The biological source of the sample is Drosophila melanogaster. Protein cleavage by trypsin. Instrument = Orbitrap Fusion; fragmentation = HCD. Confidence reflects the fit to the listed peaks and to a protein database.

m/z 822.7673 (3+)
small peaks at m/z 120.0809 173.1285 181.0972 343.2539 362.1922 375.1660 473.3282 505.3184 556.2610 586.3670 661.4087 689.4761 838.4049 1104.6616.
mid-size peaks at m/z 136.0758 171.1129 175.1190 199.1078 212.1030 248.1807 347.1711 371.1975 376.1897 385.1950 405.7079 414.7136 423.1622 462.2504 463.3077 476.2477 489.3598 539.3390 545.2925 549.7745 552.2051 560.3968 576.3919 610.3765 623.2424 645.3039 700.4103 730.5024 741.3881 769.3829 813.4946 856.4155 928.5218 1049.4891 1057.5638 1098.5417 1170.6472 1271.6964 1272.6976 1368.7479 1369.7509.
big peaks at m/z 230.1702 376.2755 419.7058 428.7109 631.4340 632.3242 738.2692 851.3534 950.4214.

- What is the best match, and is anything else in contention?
  * (+229.16)-WESHSLEPTLEDINLQLGR: very strong

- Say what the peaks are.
  y1 at 175.1190, intact tag at 230.1702, b4-18^2 at 376.1897, b4^2 at 385.1950, b5-18^2 at 419.7058, b5^2 at 428.7109, b6-18^2 at 476.2477, b2 at 545.2925, b7^2 at 549.7745, int(PTLED) at 556.2610, y5 at 586.3670, b3 at 632.3242, y6 at 700.4103, a4 at 741.3881, b4 at 769.3829, y7 at 813.4946, b5-18 at 838.4049, b5 at 856.4155, y8 at 928.5218, y9 at 1057.5638, b7 at 1098.5417, y10 at 1170.6472, y11 at 1271.6964, y11 M+1 at 1272.6976, y12 at 1368.7479, y12 M+1 at 1369.7509

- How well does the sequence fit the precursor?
  Calculated m/z 822.7657 implies an error of +1.9 ppm.